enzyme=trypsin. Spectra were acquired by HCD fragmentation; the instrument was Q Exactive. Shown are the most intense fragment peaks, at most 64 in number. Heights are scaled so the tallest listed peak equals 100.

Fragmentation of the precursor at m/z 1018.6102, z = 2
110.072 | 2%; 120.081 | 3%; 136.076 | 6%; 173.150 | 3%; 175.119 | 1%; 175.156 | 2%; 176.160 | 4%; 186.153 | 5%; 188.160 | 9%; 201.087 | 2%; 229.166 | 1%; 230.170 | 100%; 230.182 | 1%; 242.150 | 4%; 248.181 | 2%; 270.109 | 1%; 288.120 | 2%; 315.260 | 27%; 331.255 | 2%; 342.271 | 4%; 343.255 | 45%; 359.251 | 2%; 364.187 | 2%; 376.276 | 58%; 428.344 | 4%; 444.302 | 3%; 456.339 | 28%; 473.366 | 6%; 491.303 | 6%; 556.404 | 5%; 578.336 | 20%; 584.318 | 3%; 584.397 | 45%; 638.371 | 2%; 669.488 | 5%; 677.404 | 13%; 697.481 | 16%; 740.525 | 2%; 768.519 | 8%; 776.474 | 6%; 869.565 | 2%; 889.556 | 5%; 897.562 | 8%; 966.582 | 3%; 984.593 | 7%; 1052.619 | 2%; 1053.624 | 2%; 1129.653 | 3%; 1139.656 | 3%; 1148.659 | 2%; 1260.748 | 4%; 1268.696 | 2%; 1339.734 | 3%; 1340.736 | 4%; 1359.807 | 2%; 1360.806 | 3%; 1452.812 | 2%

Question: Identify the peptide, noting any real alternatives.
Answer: (tmt)-ILQIAESYLVVSDK(tmt)
Match confidence: 99%

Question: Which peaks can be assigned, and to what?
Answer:
376.276,y1
491.303,y2
578.336,y3
677.404,y4
776.474,y5
889.556,y6
1052.619,y7
1139.656,y8
1268.696,y9
1339.734,y10
1452.812,y11
343.255,b1
456.339,b2
584.397,b3
697.481,b4
768.519,b5
897.562,b6
984.593,b7
1260.748,b9
1359.807,b10
359.251,y1-NH3
966.582,b7-H2O
1129.653,b8-H2O
315.260,a1
428.344,a2
556.404,a3
669.488,a4
740.525,a5
869.565,a6
201.087,int(AE)
242.150,int(LQ)
270.109,int(AES-H2O)
288.120,int(AES)
364.187,int(SYL)
136.076,Y immonium
230.170,intact tag
1340.736,y10 isotope
1360.806,b10 isotope

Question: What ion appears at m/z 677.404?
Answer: For m/z 677.404, the assignment is y4: the last 4 residues (VSDK), charge 1+.